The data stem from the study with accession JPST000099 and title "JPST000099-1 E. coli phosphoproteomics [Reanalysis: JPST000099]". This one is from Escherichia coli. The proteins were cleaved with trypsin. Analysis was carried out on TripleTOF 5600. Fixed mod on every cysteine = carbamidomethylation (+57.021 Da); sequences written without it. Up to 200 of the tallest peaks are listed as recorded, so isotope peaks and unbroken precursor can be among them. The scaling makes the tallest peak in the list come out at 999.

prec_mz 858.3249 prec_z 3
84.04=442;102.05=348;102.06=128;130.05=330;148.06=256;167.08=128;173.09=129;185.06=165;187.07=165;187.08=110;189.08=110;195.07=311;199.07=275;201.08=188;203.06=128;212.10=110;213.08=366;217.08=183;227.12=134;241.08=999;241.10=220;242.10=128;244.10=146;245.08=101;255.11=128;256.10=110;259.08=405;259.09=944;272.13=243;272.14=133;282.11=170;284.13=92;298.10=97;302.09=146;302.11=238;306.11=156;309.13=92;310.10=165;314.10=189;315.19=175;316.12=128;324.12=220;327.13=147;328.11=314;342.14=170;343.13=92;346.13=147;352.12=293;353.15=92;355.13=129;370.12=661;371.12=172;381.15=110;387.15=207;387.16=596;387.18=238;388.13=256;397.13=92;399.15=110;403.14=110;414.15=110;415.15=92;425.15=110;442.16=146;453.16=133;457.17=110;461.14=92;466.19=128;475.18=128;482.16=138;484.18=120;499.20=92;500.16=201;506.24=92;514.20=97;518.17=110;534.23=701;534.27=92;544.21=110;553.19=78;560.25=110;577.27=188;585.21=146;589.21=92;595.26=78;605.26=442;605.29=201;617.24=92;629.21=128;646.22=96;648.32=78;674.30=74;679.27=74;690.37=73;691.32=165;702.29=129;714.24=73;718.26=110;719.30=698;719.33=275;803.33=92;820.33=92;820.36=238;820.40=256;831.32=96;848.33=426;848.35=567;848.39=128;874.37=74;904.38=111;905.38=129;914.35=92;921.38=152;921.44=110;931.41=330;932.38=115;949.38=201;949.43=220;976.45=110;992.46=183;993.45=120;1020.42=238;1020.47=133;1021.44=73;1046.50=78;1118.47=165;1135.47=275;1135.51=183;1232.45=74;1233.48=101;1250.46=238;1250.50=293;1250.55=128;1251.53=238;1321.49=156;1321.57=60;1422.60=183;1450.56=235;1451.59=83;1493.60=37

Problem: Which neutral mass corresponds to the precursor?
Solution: 2571.953 Da, the result of (m/z minus 1.00728) times 3.

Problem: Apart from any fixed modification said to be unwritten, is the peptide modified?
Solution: The answer is no.

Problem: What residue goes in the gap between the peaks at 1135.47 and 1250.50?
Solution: The step is 115.03; aspartate (D) has residue mass 115.03 and matches it.

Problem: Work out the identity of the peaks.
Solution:
148.06	y1 +E
387.16	b3 +RDD
534.23	b4 +F
605.26	b5 +A
719.30	b6 +N
848.35	b7 +E
949.38	b8 +T
1020.42	b9 +A
1135.47	b10 +D
1250.50	b11 +D
1450.56	b13 +AE
130.05	y1-18
259.09	y2-18
388.13	y3-18
646.22	y5-18
255.11	b2-17
702.29	b6-17
831.32	b7-17
932.38	b8-17
466.19	b8-18(2+)
1232.45	b11-18
1233.48	b11-17
617.24	b11-17(2+)
577.27	a5
387.15	internal-DAEA
84.04	immonium E-18
102.05	immonium E

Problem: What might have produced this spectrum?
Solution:
* RDDFANETADDAEAGDSEEEEEE	firm, 99%

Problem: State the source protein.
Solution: Small ribosomal subunit protein bS6 (rpsF, P02358), residues 113 to 135.